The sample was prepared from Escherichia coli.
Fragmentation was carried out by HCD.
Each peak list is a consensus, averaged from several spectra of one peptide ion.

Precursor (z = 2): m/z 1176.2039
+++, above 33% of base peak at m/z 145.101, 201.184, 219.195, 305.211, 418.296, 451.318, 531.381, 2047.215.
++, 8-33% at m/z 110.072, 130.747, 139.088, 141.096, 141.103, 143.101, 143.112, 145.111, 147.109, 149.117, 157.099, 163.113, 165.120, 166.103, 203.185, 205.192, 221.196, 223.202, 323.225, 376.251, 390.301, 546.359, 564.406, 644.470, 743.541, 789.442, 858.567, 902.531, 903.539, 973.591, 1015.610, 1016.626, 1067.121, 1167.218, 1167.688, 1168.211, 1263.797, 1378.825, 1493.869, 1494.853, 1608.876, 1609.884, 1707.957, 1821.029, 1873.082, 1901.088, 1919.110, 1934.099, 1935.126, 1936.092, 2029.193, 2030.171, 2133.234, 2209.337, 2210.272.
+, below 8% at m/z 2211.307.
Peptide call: [iTRAQ8plex]-ILLVDDDRELTSLLK[iTRAQ8plex] (confident, 99%)
Intensity explained: 41%
Organism: Escherichia coli
Order taken from the database: R8-L13
Annotated peaks: 305.211 is cleaved tag; 390.301 is a1; 418.296 is b1; 451.318 is y1; 531.381 is b2; 564.406 is y2; 644.470 is b3; 743.541 is b4; 858.567 is b5; 973.591 is b6; 1167.218 is prec-H2O++; 1167.688 is prec-NH3++; 1263.797 is y8; 1378.825 is y9; 1493.869 is y10; 1494.853 is y10 isotope; 1608.876 is y11; 1609.884 is y11 isotope; 1707.957 is y12; 1821.029 is y13; 1873.082 is a14; 1901.088 is b14; 1934.099 is y14; 1935.126 is y14 isotope